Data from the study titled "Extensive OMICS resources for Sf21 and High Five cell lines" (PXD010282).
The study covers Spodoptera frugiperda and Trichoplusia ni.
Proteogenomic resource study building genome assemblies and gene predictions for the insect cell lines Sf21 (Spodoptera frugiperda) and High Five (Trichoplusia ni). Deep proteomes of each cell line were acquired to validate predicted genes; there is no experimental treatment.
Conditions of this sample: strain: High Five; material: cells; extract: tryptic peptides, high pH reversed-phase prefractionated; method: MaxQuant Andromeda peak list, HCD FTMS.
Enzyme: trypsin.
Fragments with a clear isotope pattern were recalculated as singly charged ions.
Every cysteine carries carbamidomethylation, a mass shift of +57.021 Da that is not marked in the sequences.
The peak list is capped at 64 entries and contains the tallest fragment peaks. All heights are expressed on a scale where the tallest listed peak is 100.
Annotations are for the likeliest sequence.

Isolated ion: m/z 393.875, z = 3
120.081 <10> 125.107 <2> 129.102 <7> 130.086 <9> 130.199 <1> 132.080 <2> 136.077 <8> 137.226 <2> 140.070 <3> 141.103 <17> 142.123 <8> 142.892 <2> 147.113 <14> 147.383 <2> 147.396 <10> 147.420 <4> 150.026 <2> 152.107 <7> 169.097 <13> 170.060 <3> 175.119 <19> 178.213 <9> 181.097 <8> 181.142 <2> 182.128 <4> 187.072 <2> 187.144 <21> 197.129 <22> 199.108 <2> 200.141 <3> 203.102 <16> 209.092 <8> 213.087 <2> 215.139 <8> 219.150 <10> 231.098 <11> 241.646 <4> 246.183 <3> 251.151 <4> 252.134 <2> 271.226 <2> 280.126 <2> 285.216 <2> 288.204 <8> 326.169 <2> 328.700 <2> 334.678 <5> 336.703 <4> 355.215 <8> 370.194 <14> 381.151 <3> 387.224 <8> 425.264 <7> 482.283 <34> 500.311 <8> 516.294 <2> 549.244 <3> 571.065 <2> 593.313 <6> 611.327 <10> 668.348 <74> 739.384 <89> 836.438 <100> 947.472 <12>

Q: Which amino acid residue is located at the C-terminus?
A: Arginine, R.

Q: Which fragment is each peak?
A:
mz,ion
175.119,y1 +R
288.204,y2 +I
425.264,y3 +H
482.283,y4 +G
241.646,y4 2+
611.327,y5 +E
668.348,y6 +G
334.678,y6 2+
739.384,y7 +A
370.194,y7 2+
836.438,y8 +P
215.139,b2 +LT
593.313,y5-H2O
947.472,y9-H2O
197.129,b2-H2O
326.169,b3-H2O
187.144,a2
141.103,internal-PA-CO
169.097,internal-PA
187.072,internal-GE
203.102,internal-TE-CO
213.087,internal-TE-H2O
231.098,internal-TE
251.151,internal-HI
381.151,internal-GEGH
549.244,internal-PAGEGH

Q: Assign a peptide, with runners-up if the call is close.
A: LTEPAGEGHIR
Confidence in the match: very strong, 99%
Next best: none close